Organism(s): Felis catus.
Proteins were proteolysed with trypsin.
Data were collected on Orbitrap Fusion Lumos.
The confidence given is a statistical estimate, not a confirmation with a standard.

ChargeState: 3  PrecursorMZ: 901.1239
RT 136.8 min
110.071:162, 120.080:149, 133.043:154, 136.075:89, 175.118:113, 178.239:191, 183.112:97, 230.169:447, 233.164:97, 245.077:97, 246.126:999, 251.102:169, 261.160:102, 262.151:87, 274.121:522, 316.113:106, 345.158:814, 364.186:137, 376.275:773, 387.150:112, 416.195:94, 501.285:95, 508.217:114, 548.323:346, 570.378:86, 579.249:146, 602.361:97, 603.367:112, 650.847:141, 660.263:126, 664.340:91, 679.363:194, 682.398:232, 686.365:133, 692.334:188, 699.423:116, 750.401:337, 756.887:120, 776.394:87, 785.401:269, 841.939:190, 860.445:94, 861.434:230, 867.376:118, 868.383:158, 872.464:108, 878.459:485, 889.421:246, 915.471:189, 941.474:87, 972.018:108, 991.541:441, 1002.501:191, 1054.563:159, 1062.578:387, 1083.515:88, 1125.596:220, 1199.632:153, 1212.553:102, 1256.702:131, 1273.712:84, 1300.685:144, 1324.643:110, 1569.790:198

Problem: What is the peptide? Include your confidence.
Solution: C[+57.0215]LAAEDVIFIGPDTHAIQAMGDK[+229.1629] (very high, 99%)

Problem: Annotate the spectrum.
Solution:
246.126,a2+
345.158,b3+
376.275,y1+
274.121,b2+
878.459,y6+
230.169,tag ion
991.541,y7+
1062.578,y8+
548.323,y3+
750.401,y5+
785.401,y13++
861.434,y6-NH3+
1569.790,y13+
679.363,y4+
841.939,y14++
915.471,y15++
110.071,H immonium
133.043,a1+
1199.632,y9+
120.080,F immonium
1300.685,y10+
650.847,y10++
660.263,b6+
756.887,y12++
387.150,int(AAED)
972.018,y16++
316.113,int(AED)
261.160,int(IF)
233.164,int(IF-CO)
245.077,int(ED)
860.445,y6-H2O+
416.195,b4+
776.394,y13-H2O++

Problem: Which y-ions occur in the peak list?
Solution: y1, y3, y4, y5, y6, y7, y8, y9, y10, y12, y13, y14, y15 and y16.

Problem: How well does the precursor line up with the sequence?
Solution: From the calculated m/z, 901.1224, an error of +1.6 ppm follows.

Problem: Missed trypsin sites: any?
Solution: Zero missed sites.